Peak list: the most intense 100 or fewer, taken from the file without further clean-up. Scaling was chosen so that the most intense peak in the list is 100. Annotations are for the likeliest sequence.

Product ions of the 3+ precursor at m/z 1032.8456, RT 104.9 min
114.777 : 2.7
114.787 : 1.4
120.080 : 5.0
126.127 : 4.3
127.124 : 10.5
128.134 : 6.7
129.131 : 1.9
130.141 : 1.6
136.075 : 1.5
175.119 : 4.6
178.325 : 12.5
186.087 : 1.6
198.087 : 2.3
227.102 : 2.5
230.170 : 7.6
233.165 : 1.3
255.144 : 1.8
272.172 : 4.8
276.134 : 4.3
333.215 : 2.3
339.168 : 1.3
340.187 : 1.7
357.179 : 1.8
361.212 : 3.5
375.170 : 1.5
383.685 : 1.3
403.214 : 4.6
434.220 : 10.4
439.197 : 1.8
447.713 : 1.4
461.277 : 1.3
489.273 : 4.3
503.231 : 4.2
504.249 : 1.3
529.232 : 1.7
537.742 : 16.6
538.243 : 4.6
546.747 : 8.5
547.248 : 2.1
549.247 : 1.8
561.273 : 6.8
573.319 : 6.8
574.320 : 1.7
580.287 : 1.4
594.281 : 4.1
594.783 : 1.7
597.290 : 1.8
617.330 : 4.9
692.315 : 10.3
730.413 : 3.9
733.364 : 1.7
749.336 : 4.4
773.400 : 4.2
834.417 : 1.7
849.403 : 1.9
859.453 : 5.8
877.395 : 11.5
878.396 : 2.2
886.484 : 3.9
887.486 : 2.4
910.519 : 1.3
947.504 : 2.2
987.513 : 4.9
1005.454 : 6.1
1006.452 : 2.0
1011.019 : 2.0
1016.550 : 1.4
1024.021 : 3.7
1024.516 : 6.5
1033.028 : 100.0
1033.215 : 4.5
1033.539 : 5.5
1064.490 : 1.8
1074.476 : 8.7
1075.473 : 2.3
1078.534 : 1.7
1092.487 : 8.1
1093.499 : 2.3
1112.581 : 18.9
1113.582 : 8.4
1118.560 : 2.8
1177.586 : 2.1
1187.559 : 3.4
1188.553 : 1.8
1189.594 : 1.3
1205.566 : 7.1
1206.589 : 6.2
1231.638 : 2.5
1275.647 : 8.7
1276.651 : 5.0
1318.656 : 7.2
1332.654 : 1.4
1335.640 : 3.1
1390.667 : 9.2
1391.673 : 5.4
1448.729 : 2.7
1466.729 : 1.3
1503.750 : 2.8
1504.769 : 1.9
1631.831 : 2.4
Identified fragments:
- 120.08: imm(F)
- 126.13: reporter ion
- 127.12: reporter ion
- 128.13: reporter ion
- 129.13: reporter ion
- 130.14: reporter ion
- 136.08: imm(Y)
- 175.12: y1
- 186.09: internal GQ
- 227.10: internal PE
- 230.17: whole tag
- 255.14: y2-NH3
- 272.17: y2
- 276.13: internal FQ
- 340.19: internal PEI
- 357.18: internal QID
- 403.21: y3
- 461.28: internal SLLF
- 504.25: internal FQID
- 561.27: b3
- 573.32: y5
- 574.32: y5 iso1
- 597.29: internal PEIAEG
- 692.32: b4
- 749.34: b5
- 773.40: y7
- 849.40: a6
- 877.40: b6
- 878.40: b6 iso1
- 886.48: y8
- 887.49: y8 iso1
- 1005.45: b7
- 1006.45: b7 iso1
- 1064.49: a8
- 1074.48: b8-H2O
- 1075.47: b8-H2O iso1
- 1092.49: b8
- 1093.50: b8 iso1
- 1112.58: y10
- 1113.58: y10 iso1
- 1187.56: b9-H2O
- 1188.55: b9-H2O iso1
- 1205.57: b9
- 1275.65: y11
- 1276.65: y11 iso1
- 1318.66: b10
- 1390.67: y12
- 1391.67: y12 iso1
- 1503.75: y13
Candidate: (tmt)-DSEMGQQSLLFQIDYPEIAEGIMPR (99%)
Modified residues: a TMT 6/10/11-plex tag on the N-terminus | Chemical formula: C133[13C]4H215N32[15N]O44S2 | Explained intensity: 46% | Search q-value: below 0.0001 | Order taken from the database: D1-E3, F11-Q12, P16-E17, A19-E20, G21-I22

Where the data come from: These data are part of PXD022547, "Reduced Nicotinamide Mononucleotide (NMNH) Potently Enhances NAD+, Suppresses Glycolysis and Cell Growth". Sampled organism(s): Homo sapiens. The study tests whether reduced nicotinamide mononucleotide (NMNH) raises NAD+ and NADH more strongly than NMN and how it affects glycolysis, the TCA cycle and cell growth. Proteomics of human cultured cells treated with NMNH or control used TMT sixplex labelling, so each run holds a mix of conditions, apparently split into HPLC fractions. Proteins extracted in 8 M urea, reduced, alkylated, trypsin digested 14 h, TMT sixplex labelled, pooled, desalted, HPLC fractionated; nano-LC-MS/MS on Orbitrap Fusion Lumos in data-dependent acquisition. Conditions of this sample: material: cultured cells. The proteins were cleaved with trypsin. Instrument: Orbitrap Fusion Lumos, HCD.